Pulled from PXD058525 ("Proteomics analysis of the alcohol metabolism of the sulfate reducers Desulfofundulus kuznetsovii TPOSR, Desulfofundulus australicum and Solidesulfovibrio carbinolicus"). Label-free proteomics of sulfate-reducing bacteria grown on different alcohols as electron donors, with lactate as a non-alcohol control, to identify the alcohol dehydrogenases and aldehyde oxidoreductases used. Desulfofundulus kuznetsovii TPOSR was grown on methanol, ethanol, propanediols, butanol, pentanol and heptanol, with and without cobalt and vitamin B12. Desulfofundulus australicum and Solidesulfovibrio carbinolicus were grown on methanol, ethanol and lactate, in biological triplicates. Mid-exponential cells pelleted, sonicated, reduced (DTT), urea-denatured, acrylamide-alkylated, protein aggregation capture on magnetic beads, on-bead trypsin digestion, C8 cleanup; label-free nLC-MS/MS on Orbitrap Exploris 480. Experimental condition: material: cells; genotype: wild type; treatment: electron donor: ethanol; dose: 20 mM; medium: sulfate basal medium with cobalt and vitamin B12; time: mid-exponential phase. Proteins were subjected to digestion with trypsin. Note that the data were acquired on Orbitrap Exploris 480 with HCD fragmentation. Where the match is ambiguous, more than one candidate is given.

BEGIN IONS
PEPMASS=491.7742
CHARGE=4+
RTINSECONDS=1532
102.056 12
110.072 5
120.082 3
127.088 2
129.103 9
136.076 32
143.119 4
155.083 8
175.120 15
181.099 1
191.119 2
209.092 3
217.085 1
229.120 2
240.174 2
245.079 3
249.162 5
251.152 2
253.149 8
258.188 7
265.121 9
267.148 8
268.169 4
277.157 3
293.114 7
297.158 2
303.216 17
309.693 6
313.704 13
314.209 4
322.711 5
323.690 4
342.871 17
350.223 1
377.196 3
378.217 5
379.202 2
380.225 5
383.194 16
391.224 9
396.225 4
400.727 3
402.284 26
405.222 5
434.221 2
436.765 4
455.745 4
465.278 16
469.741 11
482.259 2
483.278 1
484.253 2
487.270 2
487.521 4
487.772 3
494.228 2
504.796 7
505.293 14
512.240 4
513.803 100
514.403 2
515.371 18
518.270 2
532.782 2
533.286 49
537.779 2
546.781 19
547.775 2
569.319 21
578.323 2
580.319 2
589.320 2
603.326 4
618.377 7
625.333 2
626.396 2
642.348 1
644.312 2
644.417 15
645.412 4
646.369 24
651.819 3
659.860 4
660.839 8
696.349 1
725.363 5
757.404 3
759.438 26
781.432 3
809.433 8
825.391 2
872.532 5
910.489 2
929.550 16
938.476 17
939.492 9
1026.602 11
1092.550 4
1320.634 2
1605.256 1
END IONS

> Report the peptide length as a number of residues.
It has 17 residues.

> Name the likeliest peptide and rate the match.
[Gln->pyro-Glu]-QGKVHIYEPGLDELVKR
P(correct): 99%

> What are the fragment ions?
y9^2+ (513.803), b5 (533.286), immonium Y (136.076), y3 (402.284), y6 (759.438), b6 (646.369), y10-H2O^2+ (569.319), b10^2+ (546.781), y4 (515.371), b8 (938.476), y9^3+ (342.871), y2 (303.216), y8^2+ (465.278), y8 (929.550), internal PGLD (383.194), y5 (644.417), y1 (175.120), y9-NH3^2+ (505.293), y5-H2O^2+ (313.704), immonium E (102.056), b8^2+ (469.741), y9 (1026.602), internal YE-CO (265.121), b5^2+ (267.148), b7 (809.433), b12^2+ (660.839), internal PG (155.083), a6 (618.377), internal YE (293.114), y4^2+ (258.188), y9-H2O^2+ (504.796), b4-H2O (378.217), y6^2+ (380.225), b7^2+ (405.222), y5^2+ (322.711), immonium H (110.072), y7 (872.532), b13^2+ (725.363), internal IY-CO (249.162), b10 (1092.550), internal PGL (268.169), y7^2+ (436.765), b6^2+ (323.690), p-NH3^4+ (487.521), b11^2+ (603.326), y11^2+ (659.860), b4 (396.225), internal PGLDE (512.240), p-NH3^4+ iso1 (487.772), internal DE (245.079), internal IY (277.157), y10^2+ (578.323), b4-NH3 (379.202), internal PG-CO (127.088), p-H2O^4+ (487.270), b9^2+ (518.270), a8 (910.489), internal HI (251.152), b10-H2O^2+ (537.779), internal LD (229.120), y5-H2O (626.396), b3 (297.158), internal DE-CO (217.085), internal VHI (350.223)

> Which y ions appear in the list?
y1, y2, y3, y4, y5, y6, y7, y8, y9, y10 and y11.